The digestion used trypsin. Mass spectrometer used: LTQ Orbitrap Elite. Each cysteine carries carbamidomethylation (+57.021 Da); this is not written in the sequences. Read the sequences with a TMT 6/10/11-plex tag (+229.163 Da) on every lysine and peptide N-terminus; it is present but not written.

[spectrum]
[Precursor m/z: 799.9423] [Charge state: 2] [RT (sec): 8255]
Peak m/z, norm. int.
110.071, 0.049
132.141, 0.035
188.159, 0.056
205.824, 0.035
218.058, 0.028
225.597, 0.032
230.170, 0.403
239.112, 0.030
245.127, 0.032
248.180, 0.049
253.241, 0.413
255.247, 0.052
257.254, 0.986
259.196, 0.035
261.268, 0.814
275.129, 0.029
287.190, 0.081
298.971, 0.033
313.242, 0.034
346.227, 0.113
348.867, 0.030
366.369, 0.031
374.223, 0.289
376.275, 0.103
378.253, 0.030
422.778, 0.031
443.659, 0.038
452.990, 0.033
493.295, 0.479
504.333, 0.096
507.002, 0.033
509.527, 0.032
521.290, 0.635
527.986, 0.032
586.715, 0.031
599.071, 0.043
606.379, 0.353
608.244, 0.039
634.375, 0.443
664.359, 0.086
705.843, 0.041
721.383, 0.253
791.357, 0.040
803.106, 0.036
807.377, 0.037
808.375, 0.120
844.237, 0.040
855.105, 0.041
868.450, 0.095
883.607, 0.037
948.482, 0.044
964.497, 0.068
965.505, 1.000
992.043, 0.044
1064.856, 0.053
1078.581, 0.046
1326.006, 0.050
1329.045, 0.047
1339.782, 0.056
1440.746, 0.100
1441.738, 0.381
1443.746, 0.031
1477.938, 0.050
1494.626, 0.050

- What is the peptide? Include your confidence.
  GSFIPFGCQK - 99%

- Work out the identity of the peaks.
  376.28 → y(1)
504.33 → y(2)
664.36 → y(3)
721.38 → y(4)
868.45 → y(5)
965.51 → y(6)
1078.58 → y(7)
287.19 → b(1)
374.22 → b(2)
521.29 → b(3)
634.38 → b(4)
948.48 → y(6)-NH3
259.20 → a(1)
346.23 → a(2)
493.30 → a(3)
606.38 → a(4)
218.06 → GC internal
245.13 → PF internal
230.17 → intact tag

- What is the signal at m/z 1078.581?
  mz=1078.581; ion=y(7); description=the last 7 residues (IPFGCQK), charge 1+

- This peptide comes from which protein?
  Ig-like domain-containing protein (MGAL_10B006191, A0A8B6BVF8), residues 235 to 244.

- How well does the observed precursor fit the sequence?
  Error in ppm: +0.5 (calculated m/z 799.9419).